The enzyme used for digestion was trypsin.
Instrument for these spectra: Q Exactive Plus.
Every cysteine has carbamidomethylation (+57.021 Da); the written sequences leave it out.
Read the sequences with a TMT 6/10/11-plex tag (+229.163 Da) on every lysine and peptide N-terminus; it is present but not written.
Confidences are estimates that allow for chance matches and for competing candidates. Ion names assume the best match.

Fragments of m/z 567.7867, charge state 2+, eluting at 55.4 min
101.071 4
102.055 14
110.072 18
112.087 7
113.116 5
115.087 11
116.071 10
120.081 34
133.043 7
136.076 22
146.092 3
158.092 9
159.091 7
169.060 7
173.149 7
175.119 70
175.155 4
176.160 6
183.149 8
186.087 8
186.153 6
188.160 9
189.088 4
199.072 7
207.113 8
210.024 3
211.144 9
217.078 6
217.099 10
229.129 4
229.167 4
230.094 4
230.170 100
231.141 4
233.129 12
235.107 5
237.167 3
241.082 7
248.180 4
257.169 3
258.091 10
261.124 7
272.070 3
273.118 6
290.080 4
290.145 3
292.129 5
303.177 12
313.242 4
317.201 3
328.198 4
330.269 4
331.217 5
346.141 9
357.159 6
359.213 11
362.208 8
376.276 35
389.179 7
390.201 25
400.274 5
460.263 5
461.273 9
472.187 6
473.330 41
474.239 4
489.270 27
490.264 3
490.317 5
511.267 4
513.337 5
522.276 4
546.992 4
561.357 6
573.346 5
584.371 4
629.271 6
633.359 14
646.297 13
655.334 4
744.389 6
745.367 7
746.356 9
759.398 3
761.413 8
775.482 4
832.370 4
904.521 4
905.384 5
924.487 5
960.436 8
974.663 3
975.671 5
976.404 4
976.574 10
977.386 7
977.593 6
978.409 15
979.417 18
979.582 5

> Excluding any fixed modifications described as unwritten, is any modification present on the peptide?
No.

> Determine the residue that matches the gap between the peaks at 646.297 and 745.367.
The distance between the peaks is 99.070, which fits the residue mass of valine (V), 99.068.

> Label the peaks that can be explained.
230.170: whole tag | 175.119: y1 | 489.270: b2 | 390.201: b1 | 646.297: y5 | 746.356: b4 | 158.092: y1-NH3 | 461.273: a2 | 362.208: a1 | 112.087: immonium R-NH3 | 745.367: y6 | 133.043: immonium C(cam) | 357.159: internal VPC | 472.187: internal PCVD | 629.271: y5-NH3 | 273.118: y2-NH3 | 290.145: y2

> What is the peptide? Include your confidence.
* CVPCVDR	highly likely

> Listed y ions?
y1, y2, y5 and y6.

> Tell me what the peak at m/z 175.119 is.
The ion at m/z 175.119 is y1, corresponding to the last residue (R), charge 1+.

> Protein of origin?
Serotransferrin (INHCA, A0A8C0TKF4), residues 226 to 232; the same sequence is also encoded elsewhere (other genes: 1).

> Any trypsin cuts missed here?
Zero.